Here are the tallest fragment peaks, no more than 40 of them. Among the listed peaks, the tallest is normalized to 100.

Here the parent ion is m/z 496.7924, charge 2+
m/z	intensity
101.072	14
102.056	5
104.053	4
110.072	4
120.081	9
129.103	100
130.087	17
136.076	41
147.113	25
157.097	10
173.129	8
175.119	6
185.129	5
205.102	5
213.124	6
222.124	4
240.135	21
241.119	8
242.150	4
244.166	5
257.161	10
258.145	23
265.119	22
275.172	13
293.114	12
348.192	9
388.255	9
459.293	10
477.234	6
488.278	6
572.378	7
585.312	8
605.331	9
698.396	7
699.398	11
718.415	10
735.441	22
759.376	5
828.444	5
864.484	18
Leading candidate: KEYLALQK
Confidence: high
Calculated mass: 991.5702 Da; Error: +0.0 ppm; Bonds covered: 7 of 7; Protein: La-related protein 7 (Larp7, Q05CL8); Residues: 385-392; Measured neutral mass: 991.570 Da; Order not shown by the fragments: none
Explained peaks:
101.072,immonium Q
102.056,immonium E
129.103,y1-H2O
130.087,y1-NH3
136.076,immonium Y
147.113,y1
185.129,internal LA
240.135,b2-H2O
241.119,b2-NH3
242.150,internal LQ
257.161,y2-H2O
258.145,b2
265.119,internal EY-CO
275.172,y2
293.114,internal EY
348.192,internal YLA
388.255,y3
459.293,y4
477.234,internal EYLA
488.278,precursor-NH3++
572.378,y5
605.331,b5
718.415,b6
735.441,y6
864.484,y7

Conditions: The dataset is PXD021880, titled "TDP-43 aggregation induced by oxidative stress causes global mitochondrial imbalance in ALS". In terms of species, the sample is from Mus musculus. Digestion enzyme: trypsin. Which instrument? Q Exactive HF. The peak lists were processed by MaxQuant, which moves fragments of known charge to their 1+ m/z.